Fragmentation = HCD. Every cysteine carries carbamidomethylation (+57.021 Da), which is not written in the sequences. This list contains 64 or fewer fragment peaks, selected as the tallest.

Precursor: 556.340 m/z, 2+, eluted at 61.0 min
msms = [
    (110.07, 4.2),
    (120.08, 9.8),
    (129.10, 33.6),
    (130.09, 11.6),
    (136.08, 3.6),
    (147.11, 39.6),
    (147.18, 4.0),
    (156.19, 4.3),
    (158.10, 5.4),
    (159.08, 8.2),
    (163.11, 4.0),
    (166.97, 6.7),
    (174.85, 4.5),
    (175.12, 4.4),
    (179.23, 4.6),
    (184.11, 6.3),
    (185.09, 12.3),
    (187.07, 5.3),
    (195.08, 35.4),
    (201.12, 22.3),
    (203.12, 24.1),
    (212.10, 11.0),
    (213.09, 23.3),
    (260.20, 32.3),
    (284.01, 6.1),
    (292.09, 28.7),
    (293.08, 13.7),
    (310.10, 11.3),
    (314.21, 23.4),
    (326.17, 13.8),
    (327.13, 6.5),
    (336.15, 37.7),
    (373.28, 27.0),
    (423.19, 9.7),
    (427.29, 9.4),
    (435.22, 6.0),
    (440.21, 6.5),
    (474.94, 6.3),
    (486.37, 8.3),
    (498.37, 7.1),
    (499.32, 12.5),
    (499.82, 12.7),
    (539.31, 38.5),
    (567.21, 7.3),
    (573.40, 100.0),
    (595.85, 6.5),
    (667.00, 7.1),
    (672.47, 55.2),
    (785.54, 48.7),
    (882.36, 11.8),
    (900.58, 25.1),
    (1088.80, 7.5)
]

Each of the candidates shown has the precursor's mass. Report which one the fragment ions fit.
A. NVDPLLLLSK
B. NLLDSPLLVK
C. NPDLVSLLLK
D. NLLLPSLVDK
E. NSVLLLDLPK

C

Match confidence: high, 99%
Interpreted peaks: y1-H2O 129.10, y1-NH3 130.09, y1 147.11, a2 184.11, internal PD-CO 185.09, b2-NH3 195.08, internal SL 201.12, b2 212.10, internal PD 213.09, y2 260.20, b3-NH3 310.10, internal SLL 314.21, internal PDL 326.17, b3 327.13, y3 373.28, b4-NH3 423.19, internal SLLL 427.29, b4 440.21, y4 486.37, y9++ 499.32, y9++ M+1 499.82, y5 573.40, y6 672.47, y7 785.54, y8 900.58